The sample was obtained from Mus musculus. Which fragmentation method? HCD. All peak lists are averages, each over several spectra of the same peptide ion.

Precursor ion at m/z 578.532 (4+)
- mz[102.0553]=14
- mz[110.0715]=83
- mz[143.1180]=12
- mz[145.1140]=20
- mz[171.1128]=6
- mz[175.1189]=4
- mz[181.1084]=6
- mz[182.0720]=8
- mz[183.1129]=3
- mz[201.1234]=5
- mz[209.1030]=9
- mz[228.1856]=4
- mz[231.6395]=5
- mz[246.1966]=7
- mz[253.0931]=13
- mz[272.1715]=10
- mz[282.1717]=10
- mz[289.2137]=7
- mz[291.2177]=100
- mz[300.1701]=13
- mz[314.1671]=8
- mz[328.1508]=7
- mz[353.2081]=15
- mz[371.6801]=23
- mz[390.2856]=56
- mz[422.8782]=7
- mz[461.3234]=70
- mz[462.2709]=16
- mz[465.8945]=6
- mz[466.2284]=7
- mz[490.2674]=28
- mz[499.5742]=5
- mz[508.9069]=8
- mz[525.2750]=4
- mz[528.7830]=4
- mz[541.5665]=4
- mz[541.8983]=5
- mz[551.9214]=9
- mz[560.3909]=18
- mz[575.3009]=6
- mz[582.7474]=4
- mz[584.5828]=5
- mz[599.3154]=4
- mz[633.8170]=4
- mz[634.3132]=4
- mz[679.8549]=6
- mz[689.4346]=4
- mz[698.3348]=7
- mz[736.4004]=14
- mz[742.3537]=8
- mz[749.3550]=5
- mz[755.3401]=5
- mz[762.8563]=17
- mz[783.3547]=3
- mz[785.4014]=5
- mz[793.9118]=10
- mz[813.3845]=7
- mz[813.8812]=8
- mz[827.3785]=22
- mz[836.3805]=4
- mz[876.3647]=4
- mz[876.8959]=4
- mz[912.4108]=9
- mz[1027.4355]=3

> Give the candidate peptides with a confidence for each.
1. (itraq4)-HAHHDLGRES(ph)EEEVAVK(itraq4) 99%

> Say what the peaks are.
102.0553 imm(E), 110.0715 imm(H), 143.1180 int LG-CO, 171.1128 int LG, 181.1084 int AH-CO, 209.1030 int AH, 253.0931 int HD, 282.1717 b1, 291.2177 y1, 314.1671 b4²⁺, 353.2081 b2, 371.6801 b5²⁺, 390.2856 y2, 461.3234 y3, 462.2709 a3, 490.2674 b3, 541.5665 b12³⁺, 541.8983 b12³⁺ iso1, 560.3909 y4, 584.5828 b13³⁺, 599.3154 b9²⁺, 633.8170 b10-H3PO4²⁺, 634.3132 b10-H3PO4²⁺ iso1, 679.8549 y11-H3PO4²⁺, 689.4346 y5, 698.3348 b11-H3PO4²⁺, 736.4004 y12-H3PO4²⁺, 742.3537 b5, 762.8563 b12-H3PO4²⁺, 793.9118 y13-H3PO4²⁺, 827.3785 b13-H3PO4²⁺, 876.3647 b13²⁺

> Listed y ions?
y1, y2, y3, y4 and y5.